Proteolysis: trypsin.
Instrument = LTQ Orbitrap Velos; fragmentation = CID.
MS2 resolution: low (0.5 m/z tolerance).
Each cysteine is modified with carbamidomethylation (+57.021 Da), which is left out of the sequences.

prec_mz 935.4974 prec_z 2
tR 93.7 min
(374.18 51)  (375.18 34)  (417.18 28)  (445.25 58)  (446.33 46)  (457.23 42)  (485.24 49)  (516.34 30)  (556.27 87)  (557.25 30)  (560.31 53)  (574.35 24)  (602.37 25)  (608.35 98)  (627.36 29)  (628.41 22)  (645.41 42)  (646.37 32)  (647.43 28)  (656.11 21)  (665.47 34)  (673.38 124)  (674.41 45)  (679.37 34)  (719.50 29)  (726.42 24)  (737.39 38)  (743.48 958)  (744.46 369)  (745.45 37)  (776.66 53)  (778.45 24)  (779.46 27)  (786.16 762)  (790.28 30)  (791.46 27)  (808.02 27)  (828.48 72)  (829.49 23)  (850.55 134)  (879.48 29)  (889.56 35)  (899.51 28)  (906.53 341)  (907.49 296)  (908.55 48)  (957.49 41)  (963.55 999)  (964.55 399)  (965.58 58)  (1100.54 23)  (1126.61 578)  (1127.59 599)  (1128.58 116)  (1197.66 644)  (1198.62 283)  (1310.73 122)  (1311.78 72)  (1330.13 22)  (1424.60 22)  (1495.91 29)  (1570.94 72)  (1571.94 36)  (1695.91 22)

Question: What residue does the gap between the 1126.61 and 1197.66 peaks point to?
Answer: A residue mass of 71.04, that of alanine (A), matches the observed gap of 71.05.

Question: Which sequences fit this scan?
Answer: {"AVEPYIAYGYPSLATVR": 0.99}

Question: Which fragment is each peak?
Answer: y9 = 963.55; y7 = 743.48; y14²⁺ = 786.16; y11 = 1197.66; b10 = 1127.59; y10 = 1126.61; y8 = 906.53; y11 13C = 1198.62; y15²⁺ = 850.55; b6 = 673.38; y12 = 1310.73; b10 13C = 1128.58; y14 = 1570.94; b5 = 560.31; y4 = 446.33; b6 13C = 674.41; a6 = 645.41; y13²⁺ = 737.39; y14 13C = 1571.94; a8 = 879.48; b14 = 1495.91; b13 = 1424.60; b16 = 1695.91